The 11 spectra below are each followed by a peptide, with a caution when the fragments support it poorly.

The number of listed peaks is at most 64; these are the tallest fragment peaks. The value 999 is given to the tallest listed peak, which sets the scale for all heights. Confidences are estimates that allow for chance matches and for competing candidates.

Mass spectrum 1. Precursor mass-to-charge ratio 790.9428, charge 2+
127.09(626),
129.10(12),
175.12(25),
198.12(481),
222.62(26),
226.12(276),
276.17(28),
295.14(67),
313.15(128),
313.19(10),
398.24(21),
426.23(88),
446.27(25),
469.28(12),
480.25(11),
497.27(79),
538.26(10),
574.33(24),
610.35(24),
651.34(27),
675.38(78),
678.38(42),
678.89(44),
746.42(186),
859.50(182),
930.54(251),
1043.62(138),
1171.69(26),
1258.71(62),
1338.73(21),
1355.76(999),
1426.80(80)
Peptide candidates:
* (+57.02)-PAPSQLAIATQAVTR, likely, 80%
* anything else, long shot, 20%
Ions assigned: 1355.76 is y13+ | 127.09 is a1+ | 198.12 is a2+ | 226.12 is b2+ | 930.54 is y9+ | 746.42 is y7+ | 859.50 is y8+ | 1043.62 is y10+ | 313.15 is int. PSQ | 426.23 is int. PSQL | 1426.80 is y14+ | 497.27 is int. PSQLA | 675.38 is y6+ | 295.14 is int. PSQ-H2O | 1258.71 is y12+ | 678.38 is y13++ | 276.17 is y2+ | 651.34 is b6+ | 1171.69 is y11+ | 446.27 is y4+ | 175.12 is y1+ | 574.33 is y5+ | 610.35 is int. PSQLAI | 1338.73 is y13-NH3+ | 538.26 is b5+ | 313.19 is int. QLA

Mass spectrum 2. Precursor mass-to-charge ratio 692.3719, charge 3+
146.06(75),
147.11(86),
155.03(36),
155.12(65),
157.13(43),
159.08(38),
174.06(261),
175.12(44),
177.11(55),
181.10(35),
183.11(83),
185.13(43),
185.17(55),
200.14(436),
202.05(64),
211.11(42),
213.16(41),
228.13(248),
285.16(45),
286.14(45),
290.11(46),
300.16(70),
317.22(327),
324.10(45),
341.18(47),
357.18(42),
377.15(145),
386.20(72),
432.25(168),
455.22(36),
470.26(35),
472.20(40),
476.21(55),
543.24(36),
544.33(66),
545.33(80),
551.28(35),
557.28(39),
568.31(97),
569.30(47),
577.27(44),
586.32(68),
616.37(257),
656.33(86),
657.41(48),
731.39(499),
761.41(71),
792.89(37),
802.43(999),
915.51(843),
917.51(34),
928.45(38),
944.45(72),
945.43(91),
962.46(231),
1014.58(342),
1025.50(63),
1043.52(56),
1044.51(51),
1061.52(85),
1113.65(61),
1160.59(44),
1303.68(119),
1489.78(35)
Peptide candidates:
* NLGTSISAW(+31.99)VVLADALDGIK, very likely, 85%
* anything else, long shot, 15%
Ions assigned: 802.43 is y8+ | 915.51 is y9+ | 731.39 is y7+ | 200.14 is a2+ | 1014.58 is y10+ | 317.22 is y3+ | 616.37 is y6+ | 228.13 is b2+ | 962.46 is b9+ | 432.25 is y4+ | 377.15 is int. SAW(+31.99) | 568.31 is b6-H2O+ | 945.43 is b9-NH3+ | 656.33 is b7-NH3+ | 147.11 is y1+ | 1061.52 is b10+ | 545.33 is y5+ | 944.45 is b9-H2O+ | 386.20 is b4+ | 300.16 is int. LAD | 586.32 is b6+ | 1113.65 is y11+ | 1043.52 is b10-H2O+ | 476.21 is int. SAW(+31.99)V | 185.17 is int. VL-CO | 1044.51 is b10-NH3+ | 569.30 is b6-NH3+ | 290.11 is int. AW(+31.99) | 285.16 is b3+ | 286.14 is int. LDG | 1160.59 is b11+ | 185.13 is int. LA | 157.13 is int. LA-CO | 211.11 is b2-NH3+ | 357.18 is int. ALDG | 213.16 is int. VL | 159.08 is int. GT | 455.22 is b5-H2O+ | 1489.78 is y14+

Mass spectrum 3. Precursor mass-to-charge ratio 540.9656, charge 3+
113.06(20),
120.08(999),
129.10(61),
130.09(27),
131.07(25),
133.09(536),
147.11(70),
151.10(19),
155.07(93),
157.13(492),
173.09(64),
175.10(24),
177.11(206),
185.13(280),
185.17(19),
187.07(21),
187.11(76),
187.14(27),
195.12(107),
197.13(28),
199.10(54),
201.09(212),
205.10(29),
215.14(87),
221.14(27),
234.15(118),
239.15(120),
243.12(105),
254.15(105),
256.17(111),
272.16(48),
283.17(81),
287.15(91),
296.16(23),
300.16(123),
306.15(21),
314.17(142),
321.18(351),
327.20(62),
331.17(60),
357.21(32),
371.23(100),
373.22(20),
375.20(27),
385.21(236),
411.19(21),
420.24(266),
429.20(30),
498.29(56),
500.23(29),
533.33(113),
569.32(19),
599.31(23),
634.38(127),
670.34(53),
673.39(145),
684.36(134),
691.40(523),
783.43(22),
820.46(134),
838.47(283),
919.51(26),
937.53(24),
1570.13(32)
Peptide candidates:
* ALAEIADVFGTLVSSK, near certain, 99%
Ions assigned: 120.08 is F immonium | 691.40 is y7+ | 157.13 is a2+ | 321.18 is y3+ | 838.47 is y8+ | 185.13 is b2+ | 420.24 is y4+ | 385.21 is b4+ | 201.09 is int. AE | 673.39 is y7-H2O+ | 314.17 is int. LAE | 684.36 is b7+ | 820.46 is y8-H2O+ | 634.38 is y6+ | 300.16 is int. IAD | 234.15 is y2+ | 533.33 is y5+ | 256.17 is b3+ | 254.15 is int. GTL-H2O | 371.23 is int. GTLV | 215.14 is int. TL | 187.11 is int. VS | 147.11 is y1+ | 173.09 is int. AE-CO | 129.10 is y1-H2O+ | 498.29 is b5+ | 272.16 is int. GTL | 357.21 is a4+ | 429.20 is int. EIAD | 205.10 is int. FG | 197.13 is int. TL-H2O | 187.14 is int. TL-CO | 130.09 is y1-NH3+ | 937.53 is y9+ | 296.16 is int. LAE-H2O | 783.43 is b8+ | 187.07 is int. AD | 306.15 is int. FGT | 569.32 is b6+

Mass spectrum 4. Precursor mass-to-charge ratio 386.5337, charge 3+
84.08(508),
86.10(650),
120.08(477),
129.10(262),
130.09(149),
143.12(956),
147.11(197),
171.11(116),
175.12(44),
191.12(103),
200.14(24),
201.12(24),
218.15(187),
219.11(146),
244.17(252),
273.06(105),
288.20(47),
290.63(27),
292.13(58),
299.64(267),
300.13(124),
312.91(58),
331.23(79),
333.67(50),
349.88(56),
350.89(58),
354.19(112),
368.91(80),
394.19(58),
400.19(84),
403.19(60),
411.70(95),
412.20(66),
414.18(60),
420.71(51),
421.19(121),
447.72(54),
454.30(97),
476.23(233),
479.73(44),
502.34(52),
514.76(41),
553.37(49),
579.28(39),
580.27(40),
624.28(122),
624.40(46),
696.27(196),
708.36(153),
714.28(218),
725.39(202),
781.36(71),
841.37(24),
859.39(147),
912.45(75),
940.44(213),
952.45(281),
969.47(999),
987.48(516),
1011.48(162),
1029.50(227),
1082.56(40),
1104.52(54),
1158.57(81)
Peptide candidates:
* GLFDKDLIAK with a calcium ion in place of two protons (+37.947 Da) (unlocalised), very likely, 90%
Ions assigned: 969.47 is y8-H2O+ | 143.12 is a2+ | 86.10 is L/I immonium | 987.48 is y8+ | 84.08 is K-NH3 immonium | 120.08 is F immonium | 129.10 is y1-H2O+ | 714.28 is b6+ | 940.44 is b8+ | 725.39 is y6+ | 147.11 is y1+ | 696.27 is b6-H2O+ | 218.15 is y2+ | 1011.48 is b9+ | 708.36 is y6-NH3+ | 130.09 is y1-NH3+ | 171.11 is b2+ | 354.19 is y6-H2O++ | 411.70 is y7-H2O++ | 331.23 is y3+ | 912.45 is a8+ | 412.20 is y7-NH3++ | 414.18 is b7++ | 420.71 is y7++ | 580.27 is y5-NH3+ | 1082.56 is y9-H2O+ | 579.28 is y5-H2O+ | 290.63 is y5-NH3++ | 201.12 is y2-NH3+ | 200.14 is y2-H2O+

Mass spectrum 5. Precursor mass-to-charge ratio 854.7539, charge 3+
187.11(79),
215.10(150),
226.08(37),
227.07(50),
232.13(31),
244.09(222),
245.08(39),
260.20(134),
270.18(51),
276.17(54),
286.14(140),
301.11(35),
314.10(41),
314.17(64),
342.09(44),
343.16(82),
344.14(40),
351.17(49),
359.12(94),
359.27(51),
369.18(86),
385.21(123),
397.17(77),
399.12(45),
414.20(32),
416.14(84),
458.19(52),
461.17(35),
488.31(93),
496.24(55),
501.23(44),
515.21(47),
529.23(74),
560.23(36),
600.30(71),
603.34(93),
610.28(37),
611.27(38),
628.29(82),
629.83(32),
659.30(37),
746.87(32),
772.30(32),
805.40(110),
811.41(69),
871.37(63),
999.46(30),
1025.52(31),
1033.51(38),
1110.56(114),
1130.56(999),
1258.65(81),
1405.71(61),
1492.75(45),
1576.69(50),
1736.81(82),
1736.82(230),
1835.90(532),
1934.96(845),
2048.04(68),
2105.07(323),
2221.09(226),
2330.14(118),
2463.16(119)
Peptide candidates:
* VDQDGIVVDESFKPDLSDDEVIK, near certain, 99%
Ions assigned: 1130.56 is y10+ | 1934.96 is y17+ | 1835.90 is y16+ | 2105.07 is y19+ | 1736.82 is y15+ | 244.09 is int. DQ | 215.10 is b2+ | 286.14 is int. DGI | 260.20 is y2+ | 385.21 is int. DGIV | 2463.16 is y22+ | 2330.14 is y21-H2O+ | 1110.56 is y20++ | 805.40 is y7+ | 359.12 is int. DQD | 488.31 is y4+ | 603.34 is y5+ | 416.14 is int. DQDG | 343.16 is b3+ | 628.29 is b6+ | 1258.65 is y11+ | 187.11 is a2+ | 600.30 is a6+ | 811.41 is y14++ | 2048.04 is y18+ | 1405.71 is y12+ | 276.17 is int. FK | 458.19 is b4+ | 270.18 is int. GIV | 359.27 is y3+ | 227.07 is int. DE-H2O | 351.17 is y6-NH3++ | 515.21 is b5+ | 1492.75 is y13+ | 344.14 is int. VDE | 245.08 is int. DE | 1033.51 is y9+ | 611.27 is b6-NH3+ | 610.28 is b6-H2O+ | 301.11 is int. QDG | 414.20 is int. QDGI | 629.83 is y11++ | 746.87 is y13++

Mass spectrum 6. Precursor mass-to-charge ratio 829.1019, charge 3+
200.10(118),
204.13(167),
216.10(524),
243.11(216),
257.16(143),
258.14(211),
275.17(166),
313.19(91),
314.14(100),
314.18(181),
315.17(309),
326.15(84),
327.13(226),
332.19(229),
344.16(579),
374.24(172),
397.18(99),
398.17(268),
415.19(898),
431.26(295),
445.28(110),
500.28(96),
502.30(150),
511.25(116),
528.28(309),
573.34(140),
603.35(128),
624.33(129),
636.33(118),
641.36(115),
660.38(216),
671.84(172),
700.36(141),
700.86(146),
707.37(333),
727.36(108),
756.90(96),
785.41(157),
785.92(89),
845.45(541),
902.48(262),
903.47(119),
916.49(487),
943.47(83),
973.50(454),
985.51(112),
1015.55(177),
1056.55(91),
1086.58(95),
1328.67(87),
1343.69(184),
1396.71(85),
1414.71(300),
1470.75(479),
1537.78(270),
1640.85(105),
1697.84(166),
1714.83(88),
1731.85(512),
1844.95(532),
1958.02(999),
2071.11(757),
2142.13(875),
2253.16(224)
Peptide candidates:
* TNQAILIGHH(+57.02)GEAAVAGNASAAVQK, toss-up, 60%
* TNQAILIGH(+57.02)HGEAAVAGNASAAVQK, long shot, 15%
* anything else, long shot, 25%
Same sequence; the site is what is uncertain.
Ions assigned (first sequence): 1958.02 is y20+ | 415.19 is b4+ | 2142.13 is y22+ | 2071.11 is y21+ | 344.16 is b3+ | 845.45 is y9+ | 1844.95 is y19+ | 216.10 is b2+ | 1731.85 is y18+ | 916.49 is y10+ | 1470.75 is b14+ | 528.28 is b5+ | 1537.78 is y16+ | 398.17 is b4-NH3+ | 327.13 is b3-NH3+ | 2253.16 is y23-NH3+ | 243.11 is int. NQ | 258.14 is y2-NH3+ | 1343.69 is y15+ | 1015.55 is y11+ | 374.24 is y3+ | 275.17 is y2+ | 785.41 is b15++ | 700.86 is b13++ iso1 | 257.16 is y2-H2O+ | 700.36 is b13++ | 624.33 is b6-NH3+ | 603.35 is y6+ | 200.10 is int. QA | 511.25 is b5-NH3+ | 641.36 is b6+ | 985.51 is b20++ | 445.28 is y4+ | 727.36 is b14-NH3++ | 1640.85 is b16+ | 314.14 is int. NQA | 397.18 is b4-H2O+ | 500.28 is a5+ | 1086.58 is y12+ | 313.19 is int. QAI | 1056.55 is b22++ | 1714.83 is y18-NH3+ | 1328.67 is b12+ | 326.15 is b3-H2O+

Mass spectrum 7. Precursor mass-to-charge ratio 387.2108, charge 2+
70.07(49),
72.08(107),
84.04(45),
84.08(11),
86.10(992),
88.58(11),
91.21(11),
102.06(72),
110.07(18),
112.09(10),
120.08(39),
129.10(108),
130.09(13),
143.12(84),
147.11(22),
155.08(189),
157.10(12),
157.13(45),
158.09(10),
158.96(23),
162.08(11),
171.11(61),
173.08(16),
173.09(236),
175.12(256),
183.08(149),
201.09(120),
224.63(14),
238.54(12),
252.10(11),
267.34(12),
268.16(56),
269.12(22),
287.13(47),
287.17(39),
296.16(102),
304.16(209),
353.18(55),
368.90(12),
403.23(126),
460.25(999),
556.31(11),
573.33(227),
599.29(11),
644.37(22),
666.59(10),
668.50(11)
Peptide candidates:
* EALGVER, near certain, 99%
Ions assigned: 460.25 is y4+ | 86.10 is L/I immonium | 175.12 is y1+ | 173.09 is a2+ | 573.33 is y5+ | 304.16 is y2+ | 183.08 is b2-H2O+ | 403.23 is y3+ | 201.09 is b2+ | 129.10 is int. GV-CO | 72.08 is V immonium | 296.16 is b3-H2O+ | 143.12 is int. LG-CO | 102.06 is a1+ | 171.11 is int. LG | 353.18 is b4-H2O+ | 287.13 is y2-NH3+ | 84.04 is E-H2O immonium | 287.17 is y5++ | 644.37 is y6+ | 157.10 is int. GV | 556.31 is y5-NH3+ | 112.09 is R-NH3 immonium | 158.09 is y1-NH3+

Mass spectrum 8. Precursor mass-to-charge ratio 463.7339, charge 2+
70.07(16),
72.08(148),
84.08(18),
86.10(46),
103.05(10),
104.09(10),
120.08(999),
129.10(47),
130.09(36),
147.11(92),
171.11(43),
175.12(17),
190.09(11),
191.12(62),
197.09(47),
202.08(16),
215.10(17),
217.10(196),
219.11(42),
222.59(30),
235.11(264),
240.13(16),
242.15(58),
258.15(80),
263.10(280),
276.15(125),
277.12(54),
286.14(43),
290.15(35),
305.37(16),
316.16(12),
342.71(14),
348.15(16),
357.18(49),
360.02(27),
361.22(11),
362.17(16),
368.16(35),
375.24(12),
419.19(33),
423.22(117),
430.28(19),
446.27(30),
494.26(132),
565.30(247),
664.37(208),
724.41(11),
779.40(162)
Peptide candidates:
* FDVAAFEK, near certain, 99%
Ions assigned: 120.08 is F immonium | 263.10 is b2+ | 235.11 is a2+ | 565.30 is y5+ | 664.37 is y6+ | 779.40 is y7+ | 72.08 is V immonium | 494.26 is y4+ | 276.15 is y2+ | 423.22 is y3+ | 147.11 is y1+ | 258.15 is y2-H2O+ | 191.12 is int. AF-CO | 242.15 is int. VAA | 277.12 is int. FE | 357.18 is int. DVAA | 129.10 is y1-H2O+ | 171.11 is int. VA | 286.14 is int. DVA | 219.11 is int. AF | 130.09 is y1-NH3+ | 290.15 is int. AAF | 419.19 is int. AAFE | 84.08 is K-NH3 immonium | 215.10 is int. DV | 362.17 is b3+ | 348.15 is int. AFE

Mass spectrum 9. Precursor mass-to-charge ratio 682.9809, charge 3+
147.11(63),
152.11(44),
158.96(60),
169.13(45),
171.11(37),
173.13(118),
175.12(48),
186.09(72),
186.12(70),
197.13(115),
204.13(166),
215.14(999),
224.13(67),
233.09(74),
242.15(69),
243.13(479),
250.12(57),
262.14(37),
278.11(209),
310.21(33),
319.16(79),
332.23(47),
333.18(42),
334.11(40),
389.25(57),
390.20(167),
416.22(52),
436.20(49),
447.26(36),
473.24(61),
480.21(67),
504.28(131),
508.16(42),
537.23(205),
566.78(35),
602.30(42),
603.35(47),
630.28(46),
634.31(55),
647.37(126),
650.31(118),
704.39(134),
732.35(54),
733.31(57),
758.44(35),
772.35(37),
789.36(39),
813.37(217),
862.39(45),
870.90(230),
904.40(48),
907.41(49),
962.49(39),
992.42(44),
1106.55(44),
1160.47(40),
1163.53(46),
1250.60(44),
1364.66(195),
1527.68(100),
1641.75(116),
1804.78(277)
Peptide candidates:
* LEYNYNSHNVYIM(+15.99)ADK(+57.02), toss-up, 55%
* LEYNYNSHNVYIM(+15.99)AD(+57.02)K, long shot, 20%
* anything else, long shot, 25%
Same sequence; the site is what is uncertain.
Ions assigned (first sequence): 215.14 is a2+ | 243.13 is b2+ | 1804.78 is y14+ | 813.37 is y6+ | 278.11 is int. YN | 537.23 is y4+ | 390.20 is y3+ | 204.13 is y1+ | 650.31 is y5+ | 1641.75 is y13+ | 1527.68 is y12+ | 319.16 is y2+ | 186.12 is y1-H2O+ | 473.24 is y4-CH4SO+ | 250.12 is int. YN-CO | 1163.53 is y9+ | 1250.60 is y10+ | 334.11 is int. M(+15.99)AD | 962.49 is y8-CH4SO+

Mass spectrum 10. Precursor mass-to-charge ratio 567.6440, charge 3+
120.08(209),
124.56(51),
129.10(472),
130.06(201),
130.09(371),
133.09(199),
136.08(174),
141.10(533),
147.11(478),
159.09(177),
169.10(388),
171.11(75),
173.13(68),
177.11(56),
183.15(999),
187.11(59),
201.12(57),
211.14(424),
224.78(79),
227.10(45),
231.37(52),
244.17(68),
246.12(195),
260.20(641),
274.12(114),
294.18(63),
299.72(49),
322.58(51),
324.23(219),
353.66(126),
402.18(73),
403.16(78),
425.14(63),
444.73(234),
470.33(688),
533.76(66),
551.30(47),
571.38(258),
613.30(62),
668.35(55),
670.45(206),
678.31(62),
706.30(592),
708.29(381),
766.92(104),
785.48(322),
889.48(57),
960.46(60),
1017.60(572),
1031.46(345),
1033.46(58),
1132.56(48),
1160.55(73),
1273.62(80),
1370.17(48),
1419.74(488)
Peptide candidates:
* APISWEPIDVTPILK with a sodium ion in place of a proton (+21.982 Da); the site is not settled, very likely, 90%
Ions assigned: 183.15 is int. PI-CO | 470.33 is y4+ | 260.20 is y2+ | 706.30 is b6+ | 141.10 is a2+ | 1419.74 is y12+ | 147.11 is y1+ | 129.10 is y1-H2O+ | 211.14 is int. PI | 169.10 is b2+ | 130.09 is y1-NH3+ | 1031.46 is b9+ | 785.48 is y7+ | 571.38 is y5+ | 324.23 is int. PIL | 670.45 is y6+ | 246.12 is int. SW-CO | 159.09 is W immonium | 274.12 is int. SW | 766.92 is y13++ | 173.13 is int. IS-CO | 425.14 is int. SWE(+21.98) | 201.12 is int. IS

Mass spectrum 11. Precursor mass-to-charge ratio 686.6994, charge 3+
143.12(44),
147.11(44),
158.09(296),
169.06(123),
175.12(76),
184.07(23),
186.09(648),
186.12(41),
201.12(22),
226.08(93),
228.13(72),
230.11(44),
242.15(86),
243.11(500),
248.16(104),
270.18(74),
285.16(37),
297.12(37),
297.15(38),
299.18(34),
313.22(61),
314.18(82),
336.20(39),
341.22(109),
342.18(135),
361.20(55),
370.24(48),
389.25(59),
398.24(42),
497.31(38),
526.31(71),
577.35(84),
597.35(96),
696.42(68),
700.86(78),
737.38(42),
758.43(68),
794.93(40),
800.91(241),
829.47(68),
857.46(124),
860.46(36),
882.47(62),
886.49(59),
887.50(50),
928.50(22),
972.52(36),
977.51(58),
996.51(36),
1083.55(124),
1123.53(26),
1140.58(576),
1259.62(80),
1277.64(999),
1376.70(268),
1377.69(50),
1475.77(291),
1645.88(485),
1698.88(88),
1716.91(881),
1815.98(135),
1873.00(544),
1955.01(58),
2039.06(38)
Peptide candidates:
* NAGVAGIVVHGSNGEVAHLTR, near certain, 99%
Ions assigned: 1277.64 is y12+ | 1716.91 is y17+ | 186.09 is b2+ | 1140.58 is y11+ | 1873.00 is y19+ | 243.11 is b3+ | 1645.88 is y16+ | 158.09 is a2+ | 1475.77 is y14+ | 1376.70 is y13+ | 342.18 is b4+ | 1815.98 is y18+ | 1083.55 is y10+ | 169.06 is b2-NH3+ | 341.22 is int. VAGI | 597.35 is y5+ | 226.08 is b3-NH3+ | 242.15 is int. AGI | 314.18 is a4+ | 1259.62 is y12-H2O+ | 175.12 is y1+ | 270.18 is int. GIV | 228.13 is int. AGV | 526.31 is y4+ | 389.25 is y3+ | 186.12 is y3-H2O++ | 794.93 is y15++ | 336.20 is int. VVH | 285.16 is int. GVAG | 972.52 is y20++ | 996.51 is y9+ | 299.18 is y5++ | 928.50 is y19-NH3++

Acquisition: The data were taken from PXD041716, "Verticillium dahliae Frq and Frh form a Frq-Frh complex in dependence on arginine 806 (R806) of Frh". Source species: Verticillium dahliae JR2. The study tests whether the clock proteins Frq and Frh of the plant pathogenic fungus Verticillium dahliae form a complex, and whether this depends on arginine 806 of Frh. GFP pull-downs from strains expressing Frh-GFP or Frh(R806H)-GFP were compared with a wild-type control carrying free GFP, in three biological replicates. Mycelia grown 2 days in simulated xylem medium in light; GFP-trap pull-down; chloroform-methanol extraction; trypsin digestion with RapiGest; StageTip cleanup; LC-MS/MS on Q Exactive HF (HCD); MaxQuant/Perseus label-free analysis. Proteolytic enzyme: trypsin. Acquisition was done on Q Exactive HF. Where isotope peaks gave a fragment's charge, it was converted to its singly charged m/z.